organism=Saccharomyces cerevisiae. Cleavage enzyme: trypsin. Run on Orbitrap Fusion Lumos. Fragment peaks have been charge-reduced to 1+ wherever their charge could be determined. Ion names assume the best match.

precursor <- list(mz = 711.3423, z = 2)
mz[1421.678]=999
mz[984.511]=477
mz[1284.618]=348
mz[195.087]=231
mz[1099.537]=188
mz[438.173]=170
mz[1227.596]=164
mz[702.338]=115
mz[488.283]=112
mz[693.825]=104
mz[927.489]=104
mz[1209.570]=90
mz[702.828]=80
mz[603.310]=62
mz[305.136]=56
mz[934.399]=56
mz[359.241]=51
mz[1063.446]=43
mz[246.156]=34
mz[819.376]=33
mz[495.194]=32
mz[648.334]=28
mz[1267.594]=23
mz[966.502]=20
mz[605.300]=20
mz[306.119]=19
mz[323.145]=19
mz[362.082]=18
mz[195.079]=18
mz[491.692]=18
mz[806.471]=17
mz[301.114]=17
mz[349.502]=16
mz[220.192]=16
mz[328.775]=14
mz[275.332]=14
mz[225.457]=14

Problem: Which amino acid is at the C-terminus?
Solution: It is arginine (R).

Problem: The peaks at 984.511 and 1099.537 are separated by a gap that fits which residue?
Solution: The interval measures 115.026 and matches aspartate (D), residue mass 115.027.

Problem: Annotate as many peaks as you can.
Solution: [(246.156, "y2"), (359.241, "y3"), (488.283, "y4"), (603.310, "y5"), (927.489, "y8"), (984.511, "y9"), (1099.537, "y10"), (1227.596, "y11"), (1284.618, "y12"), (195.087, "b2"), (323.145, "b3"), (438.173, "b4"), (495.194, "b5"), (819.376, "b8"), (934.399, "b9"), (1063.446, "b10"), (966.502, "y9-H2O"), (605.300, "y11-H2O²⁺"), (1267.594, "y12-NH3"), (305.136, "b3-H2O"), (306.119, "b3-NH3"), (702.338, "prec-H2O²⁺"), (702.828, "prec-NH3²⁺"), (1421.678, "prec"), (301.114, "int GQD")]

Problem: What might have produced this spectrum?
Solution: HGQDGPQVDEIAR
Conf.: 99%

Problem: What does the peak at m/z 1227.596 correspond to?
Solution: The ion y11 gives the peak at m/z 1227.596; it corresponds to the last 11 residues (QDGPQVDEIAR), charge 1+.

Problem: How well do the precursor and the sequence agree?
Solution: The theoretical m/z is 711.3420, which gives an error of +0.4 ppm.

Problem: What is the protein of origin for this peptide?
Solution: Protein EMP47 (EMP47, P43555), residues 400 to 412.

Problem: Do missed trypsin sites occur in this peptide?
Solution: It has none.